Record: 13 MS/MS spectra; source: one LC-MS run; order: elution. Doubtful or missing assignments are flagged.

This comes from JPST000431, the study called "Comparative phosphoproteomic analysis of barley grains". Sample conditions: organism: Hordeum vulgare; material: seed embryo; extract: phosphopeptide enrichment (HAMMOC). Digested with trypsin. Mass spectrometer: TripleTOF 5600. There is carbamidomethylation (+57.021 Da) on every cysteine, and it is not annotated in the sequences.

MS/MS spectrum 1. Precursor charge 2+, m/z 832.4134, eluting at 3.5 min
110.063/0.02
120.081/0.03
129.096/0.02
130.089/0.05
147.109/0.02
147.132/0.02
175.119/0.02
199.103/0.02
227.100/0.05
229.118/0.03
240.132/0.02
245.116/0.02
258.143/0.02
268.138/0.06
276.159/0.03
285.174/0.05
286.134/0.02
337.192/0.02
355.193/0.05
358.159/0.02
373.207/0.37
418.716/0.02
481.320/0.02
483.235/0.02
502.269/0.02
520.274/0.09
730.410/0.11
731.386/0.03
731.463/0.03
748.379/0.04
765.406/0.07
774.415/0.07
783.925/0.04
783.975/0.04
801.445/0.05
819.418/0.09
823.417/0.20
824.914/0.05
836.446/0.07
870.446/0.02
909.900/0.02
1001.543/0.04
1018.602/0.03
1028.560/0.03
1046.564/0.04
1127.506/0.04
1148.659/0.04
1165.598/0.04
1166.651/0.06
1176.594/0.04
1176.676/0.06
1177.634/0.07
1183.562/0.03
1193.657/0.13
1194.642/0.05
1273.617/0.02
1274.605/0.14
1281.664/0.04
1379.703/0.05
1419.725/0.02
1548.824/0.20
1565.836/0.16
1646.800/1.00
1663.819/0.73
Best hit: QRPVSQS[Phospho]APLFPEK, probability 0.70; or QRPVS[Phospho]QSAPLFPEK, probability 0.25
The site of the modification is ambiguous.
Observed mass: 1662.812 Da
Marked peaks for the leading candidate:
  1663.819 precursor
  373.207 y3
  823.417 precursor-H2O^2+
  1274.605 b11-NH3
  1193.657 b11-H3PO4
  730.410 y6
  520.274 y4
  765.406 b7-H3PO4
  836.446 b8-H3PO4
  268.138 b2-NH3
  801.445 y7
  130.089 y1-NH3
  355.193 y3-H2O
  1281.664 y12-H3PO4
  1046.564 b10-H3PO4
  1127.506 b10-NH3
  120.081 Imm-F
  276.159 y2
  258.143 y2-H2O
  1273.617 b11-H2O
  1419.725 b13-H3PO4
  418.716 b8-H3PO4^2+
  502.269 y4-H2O

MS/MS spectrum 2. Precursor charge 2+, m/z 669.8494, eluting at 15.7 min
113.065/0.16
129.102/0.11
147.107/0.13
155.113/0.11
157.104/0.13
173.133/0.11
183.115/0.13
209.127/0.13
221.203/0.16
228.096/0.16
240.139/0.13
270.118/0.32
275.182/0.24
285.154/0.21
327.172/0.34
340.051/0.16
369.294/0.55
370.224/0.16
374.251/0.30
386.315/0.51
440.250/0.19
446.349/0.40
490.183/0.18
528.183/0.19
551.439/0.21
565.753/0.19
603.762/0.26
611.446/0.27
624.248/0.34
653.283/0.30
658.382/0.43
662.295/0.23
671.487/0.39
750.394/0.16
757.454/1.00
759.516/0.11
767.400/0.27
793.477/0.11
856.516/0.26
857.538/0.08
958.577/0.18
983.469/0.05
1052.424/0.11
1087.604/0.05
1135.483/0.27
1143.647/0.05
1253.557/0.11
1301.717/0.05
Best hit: no reliable match
Observed mass: 1337.684 Da

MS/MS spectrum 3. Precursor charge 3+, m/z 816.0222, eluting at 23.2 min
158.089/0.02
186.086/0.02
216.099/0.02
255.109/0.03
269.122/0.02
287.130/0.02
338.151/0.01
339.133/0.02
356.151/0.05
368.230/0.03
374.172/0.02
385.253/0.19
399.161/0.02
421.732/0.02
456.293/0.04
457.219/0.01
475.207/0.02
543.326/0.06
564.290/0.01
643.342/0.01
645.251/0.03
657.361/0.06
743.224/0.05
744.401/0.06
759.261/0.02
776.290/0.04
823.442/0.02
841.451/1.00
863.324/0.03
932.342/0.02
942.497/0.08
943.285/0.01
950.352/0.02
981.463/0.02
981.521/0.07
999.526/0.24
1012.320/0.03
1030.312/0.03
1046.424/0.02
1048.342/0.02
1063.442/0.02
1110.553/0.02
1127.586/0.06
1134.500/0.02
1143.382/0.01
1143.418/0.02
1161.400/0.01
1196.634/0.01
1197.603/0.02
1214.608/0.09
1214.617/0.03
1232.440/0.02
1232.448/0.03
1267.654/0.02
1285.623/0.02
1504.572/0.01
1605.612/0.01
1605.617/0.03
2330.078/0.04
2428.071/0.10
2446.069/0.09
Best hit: NASTSS[Phospho]DMSSLASQGTPSNSAPLR, probability 0.35; or NASTS[Phospho]SDMSSLASQGTPSNSAPLR, probability 0.30; or NAS[Phospho]TSSDMSSLASQGTPSNSAPLR, probability 0.20; or NAST[Phospho]SSDMSSLASQGTPSNSAPLR, probability 0.05
The site of the modification is ambiguous.
Observed mass: 2445.045 Da
Marked peaks for the leading candidate:
  841.451 y8
  999.526 y10
  385.253 y3
  2446.069 precursor
  1214.608 y12
  942.497 y9
  981.521 y10-H2O
  543.326 y5
  657.361 y6
  1127.586 y11
  744.401 y7
  743.224 b7
  356.151 b4-H2O
  456.293 y4
  776.290 b8-H3PO4
  255.109 b3-H2O
  645.251 b7-H3PO4
  368.230 y3-NH3
  1030.312 b10-H2O
  863.324 b9-H3PO4
  1232.448 b12
  1143.418 b11-H2O
  216.099 int SQ
  1197.603 y12-NH3
  823.442 y8-H2O
  950.352 b10-H3PO4
  374.172 b4
  1110.553 y11-NH3
  158.089 a2
  1267.654 y13-H2O
  186.086 b2
  1063.442 b11-H3PO4
  1048.342 b10
  564.290 y11^2+
  1504.572 b15
  943.285 b9-H2O
  1161.400 b11
  1605.612 b16

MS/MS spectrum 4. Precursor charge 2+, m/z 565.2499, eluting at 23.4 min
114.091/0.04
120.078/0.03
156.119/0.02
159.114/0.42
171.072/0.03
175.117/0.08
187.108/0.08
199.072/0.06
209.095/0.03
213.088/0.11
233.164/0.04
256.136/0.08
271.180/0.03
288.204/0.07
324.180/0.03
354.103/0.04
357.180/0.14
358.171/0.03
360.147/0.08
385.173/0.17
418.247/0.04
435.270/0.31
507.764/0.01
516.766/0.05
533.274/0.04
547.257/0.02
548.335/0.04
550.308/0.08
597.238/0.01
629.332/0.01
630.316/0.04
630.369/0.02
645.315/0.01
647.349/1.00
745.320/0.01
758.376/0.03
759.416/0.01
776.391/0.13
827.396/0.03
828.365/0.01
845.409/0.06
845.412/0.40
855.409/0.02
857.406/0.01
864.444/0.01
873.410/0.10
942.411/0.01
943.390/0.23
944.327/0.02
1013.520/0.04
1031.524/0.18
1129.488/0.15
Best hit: SVS[Phospho]EPDFIR, probability 0.99
Modifications: phosphorylation on S3 | Elemental formula: C46H73N12O19P | Theoretical neutral mass: 1128.4853 Da | Mass error: -0.0 ppm | Explained intensity: 74% | Observed mass: 1128.485 Da
Marked peaks:
  647.349 y5
  159.114 a2
  845.412 y7-H3PO4
  435.270 y3
  943.390 y7
  385.173 b4-H3PO4
  1129.488 precursor
  776.391 y6
  213.088 int PD
  550.308 y4
  187.108 b2
  175.117 y1
  288.204 y2
  630.316 y5-NH3
  418.247 y3-NH3
  533.274 y4-NH3
  354.103 b3
  271.180 y2-NH3
  120.078 Imm-F
  324.180 y5^2+
  758.376 y6-H2O
  629.332 y5-H2O
  857.406 b8-H3PO4

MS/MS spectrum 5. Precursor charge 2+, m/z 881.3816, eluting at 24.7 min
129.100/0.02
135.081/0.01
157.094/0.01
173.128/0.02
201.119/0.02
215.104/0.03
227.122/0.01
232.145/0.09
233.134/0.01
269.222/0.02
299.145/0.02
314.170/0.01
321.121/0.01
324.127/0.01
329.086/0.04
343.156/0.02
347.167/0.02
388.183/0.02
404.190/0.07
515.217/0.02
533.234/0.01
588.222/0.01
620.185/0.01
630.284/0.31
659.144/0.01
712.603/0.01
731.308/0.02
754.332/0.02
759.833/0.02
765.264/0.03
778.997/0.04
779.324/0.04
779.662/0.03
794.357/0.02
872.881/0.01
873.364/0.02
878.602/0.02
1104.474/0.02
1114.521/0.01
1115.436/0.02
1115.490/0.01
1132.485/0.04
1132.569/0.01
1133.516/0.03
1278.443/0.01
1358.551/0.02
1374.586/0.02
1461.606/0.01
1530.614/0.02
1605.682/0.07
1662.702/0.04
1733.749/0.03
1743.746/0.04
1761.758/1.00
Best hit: unknown
Observed mass: 1760.749 Da

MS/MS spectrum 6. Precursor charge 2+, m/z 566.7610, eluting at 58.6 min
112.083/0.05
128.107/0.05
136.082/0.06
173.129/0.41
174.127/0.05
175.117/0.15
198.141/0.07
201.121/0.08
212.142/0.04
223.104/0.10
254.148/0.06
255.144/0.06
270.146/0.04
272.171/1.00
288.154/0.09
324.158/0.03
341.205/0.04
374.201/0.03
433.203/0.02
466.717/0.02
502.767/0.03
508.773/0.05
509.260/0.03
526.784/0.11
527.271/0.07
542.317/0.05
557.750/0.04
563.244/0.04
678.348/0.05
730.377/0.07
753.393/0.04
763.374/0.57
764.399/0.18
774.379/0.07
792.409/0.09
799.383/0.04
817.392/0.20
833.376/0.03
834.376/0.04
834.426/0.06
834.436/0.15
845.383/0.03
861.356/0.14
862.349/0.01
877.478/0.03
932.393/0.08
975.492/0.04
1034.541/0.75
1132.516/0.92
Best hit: SISYSRS[Phospho]PR, probability 0.90; or SISYS[Phospho]RSPR, probability 0.05
The site of the modification is ambiguous.
Modifications: phosphorylation on S7 | Elemental formula: C44H74N15O18P | Theoretical neutral mass: 1131.5074 Da | Mass error: +0.1 ppm | Explained intensity: 57% | Observed mass: 1131.507 Da
Marked peaks for the leading candidate:
  272.171 y2
  1132.516 precursor
  763.374 b7-H3PO4
  173.129 a2
  175.117 y1
  861.356 b7
  288.154 b3
  932.393 y7
  201.121 b2
  834.426 y7-H3PO4
  255.144 y2-NH3
  270.146 b3-H2O
  557.750 precursor-H2O^2+
  374.201 y6-H3PO4^2+
  433.203 b4-H2O

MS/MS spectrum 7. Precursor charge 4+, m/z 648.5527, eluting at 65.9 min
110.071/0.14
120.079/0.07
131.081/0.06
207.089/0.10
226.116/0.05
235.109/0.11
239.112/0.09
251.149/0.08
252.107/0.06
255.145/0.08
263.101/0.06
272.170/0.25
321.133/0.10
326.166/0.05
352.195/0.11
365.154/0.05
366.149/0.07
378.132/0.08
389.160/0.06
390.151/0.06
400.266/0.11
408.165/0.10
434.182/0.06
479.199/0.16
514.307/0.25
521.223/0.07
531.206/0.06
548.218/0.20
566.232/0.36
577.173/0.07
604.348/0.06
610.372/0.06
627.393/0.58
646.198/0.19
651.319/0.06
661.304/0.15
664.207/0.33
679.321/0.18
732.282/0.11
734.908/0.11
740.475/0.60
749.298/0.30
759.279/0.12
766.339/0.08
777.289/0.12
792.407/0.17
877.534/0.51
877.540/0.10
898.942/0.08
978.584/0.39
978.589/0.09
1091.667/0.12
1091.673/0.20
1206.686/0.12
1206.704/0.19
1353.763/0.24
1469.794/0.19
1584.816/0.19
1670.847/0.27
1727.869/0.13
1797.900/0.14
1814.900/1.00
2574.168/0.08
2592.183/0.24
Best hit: SAS[Phospho]HNSLSGSDDFDLTHLLNKPR, probability 0.70; or S[Phospho]ASHNSLSGSDDFDLTHLLNKPR, probability 0.30
The site of the modification is ambiguous.
Observed mass: 2590.182 Da
Marked peaks for the leading candidate:
  1814.900 y16
  740.475 y6
  627.393 y5
  877.534 y7
  978.584 y8
  566.232 b6-H3PO4
  664.207 b6
  749.298 a7
  1670.847 y14
  514.307 y4
  272.170 y2
  1353.763 y11
  646.198 b6-H2O
  1206.704 y10
  679.321 b7-H3PO4
  792.407 y13^2+
  479.199 b5-H3PO4
  110.071 Imm-H
  1727.869 y15
  759.279 b7-H2O
  1091.667 y9
  777.289 b7
  235.109 int DF-CO
  352.195 int LTH
  400.266 y3
  239.112 int TH
  766.339 b8-H3PO4
  255.145 y2-NH3
  898.942 y16-H2O^2+
  251.149 int HL
  120.079 Imm-F
  577.173 b5
  252.107 int HN
  263.101 int DF
  610.372 y5-NH3
  131.081 a2
  365.154 b4-H3PO4

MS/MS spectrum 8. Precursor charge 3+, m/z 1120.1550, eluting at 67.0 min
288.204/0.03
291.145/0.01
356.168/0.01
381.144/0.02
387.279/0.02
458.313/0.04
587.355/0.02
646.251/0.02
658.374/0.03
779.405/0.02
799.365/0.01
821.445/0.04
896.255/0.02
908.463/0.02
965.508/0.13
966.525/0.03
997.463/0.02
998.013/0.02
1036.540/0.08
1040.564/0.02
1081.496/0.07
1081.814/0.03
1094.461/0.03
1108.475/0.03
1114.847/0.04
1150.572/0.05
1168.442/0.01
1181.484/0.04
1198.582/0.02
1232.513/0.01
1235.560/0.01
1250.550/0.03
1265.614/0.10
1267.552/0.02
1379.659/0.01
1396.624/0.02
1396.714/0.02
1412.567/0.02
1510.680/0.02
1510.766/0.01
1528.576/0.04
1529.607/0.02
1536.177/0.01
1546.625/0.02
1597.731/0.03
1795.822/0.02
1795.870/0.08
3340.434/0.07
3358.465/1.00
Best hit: QGTEADTATHVSS[Phospho]PTPTSNMDNAGSYAEAVLR, probability 0.65; or QGT[Phospho]EADTATHVSSPTPTSNMDNAGSYAEAVLR, probability 0.10; or QGTEADTATHVS[Phospho]SPTPTSNMDNAGSYAEAVLR, probability 0.10
The site of the modification is ambiguous.
Observed mass: 3357.443 Da
Marked peaks for the leading candidate:
  3358.465 precursor
  965.508 y9
  1265.614 y12
  1036.540 y10
  1150.572 y11
  458.313 y4
  1181.484 b12-NH3
  821.445 y7
  1597.731 y15
  288.204 y2
  1094.461 b11-NH3
  1795.822 y17
  1510.680 y14
  997.463 y19^2+
  646.251 int PTSNMD
  1267.552 b13-H3PO4
  387.279 y3
  587.355 y5
  1546.625 b15-NH3
  799.365 y15^2+

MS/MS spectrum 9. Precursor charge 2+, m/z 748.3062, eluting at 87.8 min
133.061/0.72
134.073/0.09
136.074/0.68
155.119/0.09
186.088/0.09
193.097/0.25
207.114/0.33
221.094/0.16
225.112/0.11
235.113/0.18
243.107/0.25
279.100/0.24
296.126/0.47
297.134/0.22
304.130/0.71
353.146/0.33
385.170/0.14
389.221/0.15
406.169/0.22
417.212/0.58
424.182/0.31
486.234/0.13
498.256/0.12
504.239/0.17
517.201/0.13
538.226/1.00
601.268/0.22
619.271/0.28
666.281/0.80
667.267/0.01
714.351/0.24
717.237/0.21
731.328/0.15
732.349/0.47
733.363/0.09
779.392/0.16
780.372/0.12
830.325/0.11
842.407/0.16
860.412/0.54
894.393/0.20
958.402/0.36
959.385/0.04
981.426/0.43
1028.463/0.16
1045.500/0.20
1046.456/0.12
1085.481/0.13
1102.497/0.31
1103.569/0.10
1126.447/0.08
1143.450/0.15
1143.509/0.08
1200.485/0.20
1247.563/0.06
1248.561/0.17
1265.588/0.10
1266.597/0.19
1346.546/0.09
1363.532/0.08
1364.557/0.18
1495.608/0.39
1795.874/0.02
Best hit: S[Phospho]FSLSDLQNAGYN, probability 0.60; or SFS[Phospho]LSDLQNAGYN, probability 0.40
The site of the modification is ambiguous.
Observed mass: 1494.598 Da
Marked peaks for the leading candidate:
  538.226 y5
  666.281 y6
  133.061 y1
  304.130 b3-H3PO4
  136.074 Imm-Y
  417.212 b4-H3PO4
  860.412 b8-H3PO4
  296.126 y2
  732.349 b7-H3PO4
  981.426 y9
  1495.608 precursor
  958.402 b8
  353.146 y3
  424.182 y4
  1102.497 b11-H3PO4
  619.271 b6-H3PO4
  243.107 int QN
  279.100 y2-NH3
  406.169 y4-H2O
  717.237 b6
  894.393 y8
  1200.485 b11
  1045.500 b10-H3PO4
  504.239 b5-H3PO4
  1143.450 b10
  830.325 b7
  1265.588 b12-H3PO4
  1346.546 b12-NH3
  186.088 int NA
  1363.532 b12
  1126.447 b10-NH3

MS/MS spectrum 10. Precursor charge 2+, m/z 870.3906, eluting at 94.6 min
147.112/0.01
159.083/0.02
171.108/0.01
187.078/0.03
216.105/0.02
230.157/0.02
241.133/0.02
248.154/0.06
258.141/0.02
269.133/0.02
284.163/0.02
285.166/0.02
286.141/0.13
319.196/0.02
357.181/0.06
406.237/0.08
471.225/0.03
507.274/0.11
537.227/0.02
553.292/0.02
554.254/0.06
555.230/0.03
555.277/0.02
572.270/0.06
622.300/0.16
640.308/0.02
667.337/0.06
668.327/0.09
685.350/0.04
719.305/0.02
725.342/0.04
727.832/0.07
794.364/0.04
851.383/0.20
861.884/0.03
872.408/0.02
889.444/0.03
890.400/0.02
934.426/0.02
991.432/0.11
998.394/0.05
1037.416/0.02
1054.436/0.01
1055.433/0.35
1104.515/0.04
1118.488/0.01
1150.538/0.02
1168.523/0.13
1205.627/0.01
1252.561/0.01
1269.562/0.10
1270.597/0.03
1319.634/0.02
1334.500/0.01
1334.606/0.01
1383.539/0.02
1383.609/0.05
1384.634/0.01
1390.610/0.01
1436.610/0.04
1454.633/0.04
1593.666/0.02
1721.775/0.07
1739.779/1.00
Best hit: GLDAGSADY[Phospho]RVKLS[Phospho]K, probability 0.90
Modifications: phosphorylation on Y9 and phosphorylation on S14 | Elemental formula: C68H116N20O29P2 | Theoretical neutral mass: 1738.7692 Da | Mass error: -1.5 ppm | Explained intensity: 44% | Observed mass: 1738.767 Da
Marked peaks:
  1739.779 precursor
  286.141 b3
  1168.523 y8
  727.832 y12^2+
  572.270 b7
  554.254 b7-H2O
  357.181 b4
  1383.609 y11
  1436.610 y12-H2O
  1454.633 y12
  861.884 precursor-NH3^2+
  719.305 y12-NH3^2+
  258.141 a3
  1593.666 b14
  147.112 y1

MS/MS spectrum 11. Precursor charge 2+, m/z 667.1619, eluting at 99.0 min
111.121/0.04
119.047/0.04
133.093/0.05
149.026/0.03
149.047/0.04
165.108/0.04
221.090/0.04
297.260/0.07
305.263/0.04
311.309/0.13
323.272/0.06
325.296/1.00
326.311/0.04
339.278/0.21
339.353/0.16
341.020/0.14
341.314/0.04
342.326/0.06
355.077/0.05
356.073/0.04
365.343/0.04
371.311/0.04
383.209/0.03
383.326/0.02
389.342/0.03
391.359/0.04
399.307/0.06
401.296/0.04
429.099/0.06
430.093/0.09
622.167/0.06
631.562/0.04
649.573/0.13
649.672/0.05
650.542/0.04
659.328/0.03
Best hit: unassigned
Observed mass: 1332.309 Da

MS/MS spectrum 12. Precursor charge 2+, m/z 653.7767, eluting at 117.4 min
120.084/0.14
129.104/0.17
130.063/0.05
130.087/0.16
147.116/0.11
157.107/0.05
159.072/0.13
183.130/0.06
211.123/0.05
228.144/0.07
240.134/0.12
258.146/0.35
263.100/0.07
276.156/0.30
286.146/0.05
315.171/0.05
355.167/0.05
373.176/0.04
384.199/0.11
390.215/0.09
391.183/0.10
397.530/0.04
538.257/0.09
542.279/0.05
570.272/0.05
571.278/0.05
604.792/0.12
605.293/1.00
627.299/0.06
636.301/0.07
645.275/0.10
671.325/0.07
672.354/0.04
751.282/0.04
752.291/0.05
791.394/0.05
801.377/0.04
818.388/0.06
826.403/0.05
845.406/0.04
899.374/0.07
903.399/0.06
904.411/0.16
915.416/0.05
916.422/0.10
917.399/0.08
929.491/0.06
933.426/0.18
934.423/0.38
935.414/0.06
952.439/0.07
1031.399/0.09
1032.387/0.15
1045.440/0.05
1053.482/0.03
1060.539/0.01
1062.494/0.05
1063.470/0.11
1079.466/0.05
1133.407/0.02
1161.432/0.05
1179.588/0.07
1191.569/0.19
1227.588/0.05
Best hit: RAS[Phospho]SWTFDEK, probability 0.45; or RASS[Phospho]WTFDEK, probability 0.45
The site of the modification is ambiguous.
Observed mass: 1305.539 Da
Marked peaks for the leading candidate:
  258.146 y2-H2O
  276.156 y2
  933.426 b8-H3PO4
  129.104 y1-H2O
  130.087 y1-NH3
  604.792 precursor-H3PO4^2+
  384.199 b4-H3PO4
  147.116 y1
  391.183 y3
  645.275 precursor-NH3^2+
  538.257 y4
  1031.399 b8
  671.325 b6-H3PO4
  228.144 b2
  818.388 b7-H3PO4
  570.272 b5-H3PO4
  752.291 b6-NH3
  373.176 y3-H2O
  751.282 b6-H2O
  1133.407 y9-NH3

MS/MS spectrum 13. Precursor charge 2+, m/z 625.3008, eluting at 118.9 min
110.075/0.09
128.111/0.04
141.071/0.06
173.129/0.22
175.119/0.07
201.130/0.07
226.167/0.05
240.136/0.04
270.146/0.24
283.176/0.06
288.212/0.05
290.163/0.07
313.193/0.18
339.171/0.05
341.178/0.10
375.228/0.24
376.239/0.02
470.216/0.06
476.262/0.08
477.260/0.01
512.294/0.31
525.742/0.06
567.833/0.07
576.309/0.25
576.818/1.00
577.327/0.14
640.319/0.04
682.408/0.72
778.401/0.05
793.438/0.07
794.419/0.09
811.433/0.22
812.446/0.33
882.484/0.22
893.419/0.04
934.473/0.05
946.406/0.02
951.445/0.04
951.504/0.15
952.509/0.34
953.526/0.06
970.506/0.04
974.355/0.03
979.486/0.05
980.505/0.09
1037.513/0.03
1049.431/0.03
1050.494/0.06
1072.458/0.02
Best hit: SIS[Phospho]AEGLHSLR, probability 0.95
Modifications: phosphorylation on S3 | Elemental formula: C49H85N16O20P | Theoretical neutral mass: 1248.5864 Da | Mass error: +0.5 ppm | Explained intensity: 47% | Observed mass: 1248.587 Da
Marked peaks:
  682.408 y6
  512.294 y4
  576.309 precursor-H3PO4^2+
  270.146 b3-H3PO4
  173.129 a2
  882.484 y8
  811.433 y7
  313.193 y5^2+
  951.504 y9-H3PO4
  341.178 b4-H3PO4
  794.419 y7-NH3
  476.262 y9-H3PO4^2+
  793.438 y7-H2O
  175.119 y1
  470.216 b5-H3PO4
  640.319 b7-H3PO4